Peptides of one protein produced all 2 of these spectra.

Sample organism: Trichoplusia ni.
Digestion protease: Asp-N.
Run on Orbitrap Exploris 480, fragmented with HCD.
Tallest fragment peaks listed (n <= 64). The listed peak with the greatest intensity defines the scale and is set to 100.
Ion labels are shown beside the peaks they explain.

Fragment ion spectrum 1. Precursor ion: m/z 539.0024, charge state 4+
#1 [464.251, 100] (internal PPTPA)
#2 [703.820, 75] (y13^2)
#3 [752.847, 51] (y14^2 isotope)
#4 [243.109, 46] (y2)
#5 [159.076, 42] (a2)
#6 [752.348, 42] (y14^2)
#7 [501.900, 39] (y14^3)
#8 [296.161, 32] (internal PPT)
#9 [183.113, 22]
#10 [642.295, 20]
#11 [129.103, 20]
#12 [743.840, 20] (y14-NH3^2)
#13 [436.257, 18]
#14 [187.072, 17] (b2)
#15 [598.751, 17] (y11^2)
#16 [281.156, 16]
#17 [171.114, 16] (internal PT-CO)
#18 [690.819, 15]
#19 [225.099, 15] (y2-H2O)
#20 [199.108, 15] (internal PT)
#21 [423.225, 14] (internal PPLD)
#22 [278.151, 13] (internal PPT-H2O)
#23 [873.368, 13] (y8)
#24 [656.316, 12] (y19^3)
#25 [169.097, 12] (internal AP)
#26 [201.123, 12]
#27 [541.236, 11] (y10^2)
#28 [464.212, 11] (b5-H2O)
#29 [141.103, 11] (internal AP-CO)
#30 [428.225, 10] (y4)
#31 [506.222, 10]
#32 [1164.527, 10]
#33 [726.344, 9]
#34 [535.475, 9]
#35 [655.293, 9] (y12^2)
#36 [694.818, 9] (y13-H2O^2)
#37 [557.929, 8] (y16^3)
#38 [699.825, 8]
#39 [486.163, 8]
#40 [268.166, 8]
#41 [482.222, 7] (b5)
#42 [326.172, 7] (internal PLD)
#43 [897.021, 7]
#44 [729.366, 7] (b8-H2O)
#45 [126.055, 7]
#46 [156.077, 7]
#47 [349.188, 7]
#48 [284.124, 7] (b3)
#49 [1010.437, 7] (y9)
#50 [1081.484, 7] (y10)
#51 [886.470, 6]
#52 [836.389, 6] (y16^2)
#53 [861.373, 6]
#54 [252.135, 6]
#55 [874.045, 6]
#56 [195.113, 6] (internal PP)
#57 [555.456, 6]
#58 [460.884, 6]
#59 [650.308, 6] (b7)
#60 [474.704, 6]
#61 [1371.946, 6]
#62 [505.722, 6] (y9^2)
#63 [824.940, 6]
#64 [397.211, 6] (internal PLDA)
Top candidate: DAPPTPAPPLDAHDDSQGKHS 0.99

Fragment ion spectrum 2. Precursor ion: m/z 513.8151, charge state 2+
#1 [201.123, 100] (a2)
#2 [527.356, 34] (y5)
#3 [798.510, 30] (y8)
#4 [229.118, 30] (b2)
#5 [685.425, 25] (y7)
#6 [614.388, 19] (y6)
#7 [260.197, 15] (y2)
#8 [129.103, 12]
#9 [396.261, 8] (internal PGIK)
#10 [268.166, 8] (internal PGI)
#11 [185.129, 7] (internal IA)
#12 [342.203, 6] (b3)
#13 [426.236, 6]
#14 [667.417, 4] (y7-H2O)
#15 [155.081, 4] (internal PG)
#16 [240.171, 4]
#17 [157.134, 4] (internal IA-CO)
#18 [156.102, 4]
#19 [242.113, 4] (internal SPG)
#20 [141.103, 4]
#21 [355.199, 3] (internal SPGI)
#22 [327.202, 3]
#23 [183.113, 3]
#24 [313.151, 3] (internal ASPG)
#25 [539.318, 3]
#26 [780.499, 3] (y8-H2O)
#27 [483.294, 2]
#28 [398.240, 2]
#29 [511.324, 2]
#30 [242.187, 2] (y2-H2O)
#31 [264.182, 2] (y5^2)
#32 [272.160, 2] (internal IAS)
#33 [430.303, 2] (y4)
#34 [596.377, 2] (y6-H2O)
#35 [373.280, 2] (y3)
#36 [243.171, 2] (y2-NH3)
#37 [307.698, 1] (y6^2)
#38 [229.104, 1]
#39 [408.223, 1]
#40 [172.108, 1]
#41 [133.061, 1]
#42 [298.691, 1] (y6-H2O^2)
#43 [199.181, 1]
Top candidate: DIIASPGIKL 0.99

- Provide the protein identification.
  SWI/SNF complex subunit SMARCC2 (LOC113499562, A0A7E5W5W6).

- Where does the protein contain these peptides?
  DAPPTPAPPLDAHDDSQGKHS (371-391), DIIASPGIKL (579-588).

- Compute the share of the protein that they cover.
  31 of 950 amino acid residues (3%).